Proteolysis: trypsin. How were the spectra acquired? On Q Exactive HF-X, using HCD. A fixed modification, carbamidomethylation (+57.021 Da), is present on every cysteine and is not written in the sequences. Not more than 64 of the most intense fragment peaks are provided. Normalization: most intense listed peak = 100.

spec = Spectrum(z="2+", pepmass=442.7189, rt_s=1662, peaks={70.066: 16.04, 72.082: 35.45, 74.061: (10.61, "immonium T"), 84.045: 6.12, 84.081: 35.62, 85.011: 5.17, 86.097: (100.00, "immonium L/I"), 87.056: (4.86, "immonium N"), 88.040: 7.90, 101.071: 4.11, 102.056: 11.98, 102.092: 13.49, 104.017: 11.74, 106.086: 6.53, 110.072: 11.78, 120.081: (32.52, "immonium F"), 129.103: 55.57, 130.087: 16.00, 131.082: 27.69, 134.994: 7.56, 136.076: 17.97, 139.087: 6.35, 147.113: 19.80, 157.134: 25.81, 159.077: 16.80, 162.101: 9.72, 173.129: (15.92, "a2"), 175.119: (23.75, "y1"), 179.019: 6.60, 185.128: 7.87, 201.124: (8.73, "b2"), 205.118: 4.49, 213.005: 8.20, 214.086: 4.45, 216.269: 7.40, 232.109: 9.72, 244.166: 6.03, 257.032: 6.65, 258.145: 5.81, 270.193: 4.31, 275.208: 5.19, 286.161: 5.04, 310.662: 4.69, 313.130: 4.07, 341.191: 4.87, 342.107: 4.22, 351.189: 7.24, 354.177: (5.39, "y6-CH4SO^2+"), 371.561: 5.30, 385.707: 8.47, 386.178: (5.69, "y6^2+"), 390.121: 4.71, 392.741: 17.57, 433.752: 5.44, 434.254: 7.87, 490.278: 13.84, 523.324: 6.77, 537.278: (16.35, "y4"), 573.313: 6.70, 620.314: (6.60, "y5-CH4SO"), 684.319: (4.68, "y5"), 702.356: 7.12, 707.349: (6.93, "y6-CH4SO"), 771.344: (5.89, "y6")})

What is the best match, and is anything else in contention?
LSM[+15.9949]NTFR - very likely, 95%

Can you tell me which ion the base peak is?
The annotation at m/z 86.097 is immonium L/I, which stands for the immonium ion of leucine or isoleucine.